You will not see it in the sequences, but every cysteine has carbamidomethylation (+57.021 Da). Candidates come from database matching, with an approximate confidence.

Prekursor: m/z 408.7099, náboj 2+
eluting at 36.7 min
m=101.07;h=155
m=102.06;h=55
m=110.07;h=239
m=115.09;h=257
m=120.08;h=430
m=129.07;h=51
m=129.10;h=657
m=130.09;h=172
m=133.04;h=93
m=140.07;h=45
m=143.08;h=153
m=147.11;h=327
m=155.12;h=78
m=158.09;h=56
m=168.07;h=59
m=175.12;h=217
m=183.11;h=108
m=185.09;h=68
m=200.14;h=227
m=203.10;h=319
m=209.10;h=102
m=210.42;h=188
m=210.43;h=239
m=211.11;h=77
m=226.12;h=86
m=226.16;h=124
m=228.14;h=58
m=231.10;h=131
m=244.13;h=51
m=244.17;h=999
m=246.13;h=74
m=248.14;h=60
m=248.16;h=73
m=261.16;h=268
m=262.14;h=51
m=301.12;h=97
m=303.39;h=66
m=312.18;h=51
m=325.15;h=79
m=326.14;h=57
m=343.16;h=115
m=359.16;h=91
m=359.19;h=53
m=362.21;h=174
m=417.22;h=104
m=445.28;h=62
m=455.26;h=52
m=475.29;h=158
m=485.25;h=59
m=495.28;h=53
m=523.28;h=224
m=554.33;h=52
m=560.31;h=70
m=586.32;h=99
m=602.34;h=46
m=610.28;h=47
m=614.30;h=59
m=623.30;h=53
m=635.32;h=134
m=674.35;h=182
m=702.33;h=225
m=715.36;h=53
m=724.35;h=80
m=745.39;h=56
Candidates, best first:
#1 TEQVDPK (confidence 0.99)
Mods: none | Calculated mass: 815.4025 Da | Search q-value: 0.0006 | Measured neutral mass: 815.405 Da | Cleavage: one end was not made by the enzyme | Residues whose order the peaks leave open: none
Fragment matches: {"101.07": "immonium Q", "102.06": "immonium E", "129.10": "y1-H2O", "130.09": "y1-NH3", "147.11": "y1", "203.10": "a2", "226.16": "y2-H2O", "231.10": "b2", "244.17": "y2", "343.16": "int(QVD)", "359.16": "b3", "359.19": "y3", "586.32": "y5", "715.36": "y6"}

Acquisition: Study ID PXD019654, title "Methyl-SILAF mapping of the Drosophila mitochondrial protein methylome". The material is from Drosophila melanogaster. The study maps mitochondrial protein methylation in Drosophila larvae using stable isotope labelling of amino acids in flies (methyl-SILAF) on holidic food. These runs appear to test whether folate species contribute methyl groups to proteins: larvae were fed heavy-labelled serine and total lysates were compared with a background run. Peptides were generated by digestion with trypsin. The spectra were recorded with HCD fragmentation.